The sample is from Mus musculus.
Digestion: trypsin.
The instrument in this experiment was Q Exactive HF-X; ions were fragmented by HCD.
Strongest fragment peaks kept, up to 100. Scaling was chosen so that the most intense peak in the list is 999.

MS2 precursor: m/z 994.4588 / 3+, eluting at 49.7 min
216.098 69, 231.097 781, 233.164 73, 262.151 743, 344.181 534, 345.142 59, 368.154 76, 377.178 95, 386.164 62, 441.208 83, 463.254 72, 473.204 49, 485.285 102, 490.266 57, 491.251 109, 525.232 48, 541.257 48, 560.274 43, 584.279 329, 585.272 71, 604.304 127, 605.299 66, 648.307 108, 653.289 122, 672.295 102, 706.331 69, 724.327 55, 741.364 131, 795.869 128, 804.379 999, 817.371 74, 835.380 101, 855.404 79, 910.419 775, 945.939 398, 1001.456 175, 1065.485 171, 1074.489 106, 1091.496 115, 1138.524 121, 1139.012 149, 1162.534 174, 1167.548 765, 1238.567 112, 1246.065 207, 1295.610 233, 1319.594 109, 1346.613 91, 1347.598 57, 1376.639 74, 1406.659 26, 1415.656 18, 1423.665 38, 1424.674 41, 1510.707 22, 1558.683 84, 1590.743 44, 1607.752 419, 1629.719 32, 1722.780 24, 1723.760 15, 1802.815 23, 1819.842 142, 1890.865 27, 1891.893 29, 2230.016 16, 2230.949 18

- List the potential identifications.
  TELFSQEQQAPDPSQGAPNTNHNLDSR, very high

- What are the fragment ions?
  216.098 is int. SQ, 231.097 is b2, 262.151 is y2, 344.181 is b3, 345.142 is int. SQE, 368.154 is int. QEQ-H2O, 377.178 is y3, 386.164 is int. QEQ, 441.208 is int. PSQGA, 463.254 is a4, 490.266 is y4, 491.251 is b4, 525.232 is int. PDPSQ, 560.274 is b5-H2O, 584.279 is y10^2, 604.304 is y5, 648.307 is y12^2, 706.331 is b6, 741.364 is y6, 795.869 is y15-NH3^2, 804.379 is y15^2, 817.371 is b7-H2O, 835.380 is b7, 855.404 is y7, 910.419 is y17^2, 945.939 is y18^2, 1001.456 is y19-NH3^2, 1065.485 is y20-NH3^2, 1091.496 is b9, 1138.524 is y21^2, 1162.534 is b10, 1167.548 is y10, 1246.065 is y23^2, 1295.610 is y12, 1319.594 is y24^2, 1423.665 is y13, 1424.674 is y13 iso1, 1510.707 is y14, 1607.752 is y15, 1722.780 is y16, 1802.815 is y17-NH3, 1819.842 is y17, 1890.865 is y18